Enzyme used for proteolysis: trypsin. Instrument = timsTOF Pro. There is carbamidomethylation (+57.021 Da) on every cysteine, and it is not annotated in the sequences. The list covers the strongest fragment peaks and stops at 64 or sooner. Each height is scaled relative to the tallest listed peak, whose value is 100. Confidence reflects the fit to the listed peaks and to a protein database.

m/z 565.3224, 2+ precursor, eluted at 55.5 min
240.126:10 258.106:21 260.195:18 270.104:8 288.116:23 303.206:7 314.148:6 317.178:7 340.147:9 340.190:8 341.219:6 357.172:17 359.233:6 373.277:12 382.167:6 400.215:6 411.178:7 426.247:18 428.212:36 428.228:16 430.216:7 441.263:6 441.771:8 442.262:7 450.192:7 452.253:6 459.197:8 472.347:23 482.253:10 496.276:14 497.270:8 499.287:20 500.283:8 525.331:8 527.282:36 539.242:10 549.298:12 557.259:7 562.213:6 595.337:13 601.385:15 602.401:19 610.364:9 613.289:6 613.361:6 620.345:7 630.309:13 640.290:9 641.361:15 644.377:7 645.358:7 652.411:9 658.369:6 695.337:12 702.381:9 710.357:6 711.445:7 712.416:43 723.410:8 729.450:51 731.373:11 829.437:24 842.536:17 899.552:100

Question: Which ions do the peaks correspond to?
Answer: 260.195 is y(2); 270.104 is b(3)-18; 288.116 is b(3); 357.172 is internal-QEV; 373.277 is y(3); 428.212 is internal-EGLQ; 441.771 is y(8)-17(2+); 472.347 is y(4); 601.385 is y(5); 640.290 is b(6)-18; 711.445 is y(6)-18; 712.416 is y(6)-17; 729.450 is y(6); 842.536 is y(7); 899.552 is y(8)

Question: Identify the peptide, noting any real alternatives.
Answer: TEGLQEVLLK (almost certain, 99%)

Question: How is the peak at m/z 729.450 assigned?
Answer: m/z 729.450 = y(6); the last 6 residues (QEVLLK), charge 1+.